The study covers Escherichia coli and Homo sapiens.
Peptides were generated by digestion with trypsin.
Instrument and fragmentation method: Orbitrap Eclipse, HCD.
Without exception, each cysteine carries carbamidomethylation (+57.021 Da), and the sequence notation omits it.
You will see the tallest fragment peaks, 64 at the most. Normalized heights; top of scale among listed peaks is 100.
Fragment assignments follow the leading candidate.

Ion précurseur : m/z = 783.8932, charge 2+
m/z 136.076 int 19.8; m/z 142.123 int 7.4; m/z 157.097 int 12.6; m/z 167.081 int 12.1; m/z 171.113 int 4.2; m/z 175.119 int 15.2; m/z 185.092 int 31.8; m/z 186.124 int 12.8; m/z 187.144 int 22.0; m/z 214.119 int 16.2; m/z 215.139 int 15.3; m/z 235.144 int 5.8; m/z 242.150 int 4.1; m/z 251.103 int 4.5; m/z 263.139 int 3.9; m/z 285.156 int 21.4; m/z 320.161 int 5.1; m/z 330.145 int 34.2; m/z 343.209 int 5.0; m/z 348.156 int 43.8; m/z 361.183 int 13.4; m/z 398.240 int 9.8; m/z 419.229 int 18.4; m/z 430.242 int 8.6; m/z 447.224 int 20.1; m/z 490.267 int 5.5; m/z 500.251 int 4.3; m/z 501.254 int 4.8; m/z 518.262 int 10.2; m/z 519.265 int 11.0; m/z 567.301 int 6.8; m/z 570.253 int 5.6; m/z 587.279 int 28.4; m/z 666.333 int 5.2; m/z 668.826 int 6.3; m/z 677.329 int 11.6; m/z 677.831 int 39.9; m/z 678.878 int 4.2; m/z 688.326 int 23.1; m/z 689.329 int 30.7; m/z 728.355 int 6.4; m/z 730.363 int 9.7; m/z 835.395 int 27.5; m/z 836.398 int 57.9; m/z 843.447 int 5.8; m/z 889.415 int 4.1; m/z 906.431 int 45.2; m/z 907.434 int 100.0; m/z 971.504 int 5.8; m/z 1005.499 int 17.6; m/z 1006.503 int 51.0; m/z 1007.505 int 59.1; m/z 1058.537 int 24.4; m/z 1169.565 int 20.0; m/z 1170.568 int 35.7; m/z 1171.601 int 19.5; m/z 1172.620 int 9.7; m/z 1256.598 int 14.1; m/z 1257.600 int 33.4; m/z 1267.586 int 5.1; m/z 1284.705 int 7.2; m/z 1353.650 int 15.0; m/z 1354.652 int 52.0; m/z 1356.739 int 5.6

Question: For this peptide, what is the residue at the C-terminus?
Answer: R (arginine).

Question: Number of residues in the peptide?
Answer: The peptide has 14 residues.

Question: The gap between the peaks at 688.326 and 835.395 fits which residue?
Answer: Here the gap is 147.069, a match for phenylalanine (F) with its residue mass of 147.068.

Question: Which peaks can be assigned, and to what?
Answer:
136.076 → Imm-Y
175.119 → y(1)
187.144 → a(2)
215.139 → b(2)
361.183 → y(3)
570.253 → y(5)-NH3
587.279 → y(5)
688.326 → y(6)
835.395 → y(7)
906.431 → y(8)
1005.499 → y(9)

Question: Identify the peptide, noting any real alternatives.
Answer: ITPSYVAFTPEGER (prob. 0.99)

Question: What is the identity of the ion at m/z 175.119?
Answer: At m/z 175.119 the ion is y(1), which denotes the last residue (R), charge 1+.